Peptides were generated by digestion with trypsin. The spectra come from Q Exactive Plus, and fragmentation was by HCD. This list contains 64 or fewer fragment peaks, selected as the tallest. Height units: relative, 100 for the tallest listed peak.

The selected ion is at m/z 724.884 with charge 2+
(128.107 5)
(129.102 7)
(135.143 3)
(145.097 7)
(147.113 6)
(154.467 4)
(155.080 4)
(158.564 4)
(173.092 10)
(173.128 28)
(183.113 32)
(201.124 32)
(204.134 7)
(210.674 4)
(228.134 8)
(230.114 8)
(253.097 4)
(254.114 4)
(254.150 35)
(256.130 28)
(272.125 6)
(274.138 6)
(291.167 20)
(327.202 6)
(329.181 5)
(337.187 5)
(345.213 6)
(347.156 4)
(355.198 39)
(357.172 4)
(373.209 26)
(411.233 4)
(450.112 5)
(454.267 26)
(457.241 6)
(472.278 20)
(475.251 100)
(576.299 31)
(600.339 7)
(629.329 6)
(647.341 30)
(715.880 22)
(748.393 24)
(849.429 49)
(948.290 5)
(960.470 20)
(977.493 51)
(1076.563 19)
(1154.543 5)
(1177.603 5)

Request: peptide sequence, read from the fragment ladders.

Neutral precursor mass: 1447.753 Da, from m/z 724.884 at charge 2+.

Take water plus a proton (19.018) as the start and read the y series from the C-terminus:
y1 147.113: +128.095 = K
y2 204.134: +57.021 = G
y3 291.167: +87.033 = S
y5 475.251: +184.084 = perhaps P + S (order unknown)
y6 576.299: +101.048 = T
y7 647.341: +71.042 = A
y8 748.393: +101.052 = T
y9 849.429: +101.036 = T
y10 977.493: +128.064 = Q
y11 1076.563: +99.070 = V
y12 1177.603: +101.040 = T
Subtracting the last y ion from MH+: 271.16 = a stretch that the mass alone does not identify

b ladder, read from the N-terminal end, beginning with a proton (1.007):
b2 201.124: +200.117 = perhaps L/I + S, or T + V (order unknown)
b4 373.209: +172.085 = perhaps A + T (order unknown)
b5 472.278: +99.069 = V
b6 600.339: +128.061 = Q

Between the cleavages of b 201.124 and y 1177.603, by the precursor mass: 71.04 = A

From these steps alone: [gap 200.117]ATVQTTAT[gap 184.084]SGK.

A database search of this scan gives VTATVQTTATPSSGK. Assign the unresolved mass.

VT weighs 200.116, for the gap of 200.117.
PS weighs 184.085, for the gap of 184.084.
Peptide mass: 1447.752 Da (calculated).

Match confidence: confident, 99%
Ion assignments: 129.102 [y1-H2O] | 145.097 [int. TA-CO] | 147.113 [y1] | 155.080 [int. TA-H2O] | 173.092 [int. TA] | 173.128 [a2] | 183.113 [b2-H2O] | 201.124 [b2] | 204.134 [y2] | 228.134 [int. VQ] | 230.114 [int. QT] | 254.114 [int. PSS-H2O] | 254.150 [b3-H2O] | 272.125 [int. PSS] | 274.138 [y3-NH3] | 291.167 [y3] | 329.181 [int. TVQ] | 345.213 [a4] | 355.198 [b4-H2O] | 373.209 [b4] | 454.267 [b5-H2O] | 457.241 [y5-H2O] | 472.278 [b5] | 475.251 [y5] | 576.299 [y6] | 600.339 [b6] | 629.329 [y7-H2O] | 647.341 [y7] | 715.880 [parent-H2O^2+] | 748.393 [y8] | 849.429 [y9] | 960.470 [y10-NH3] | 977.493 [y10] | 1076.563 [y11] | 1177.603 [y12]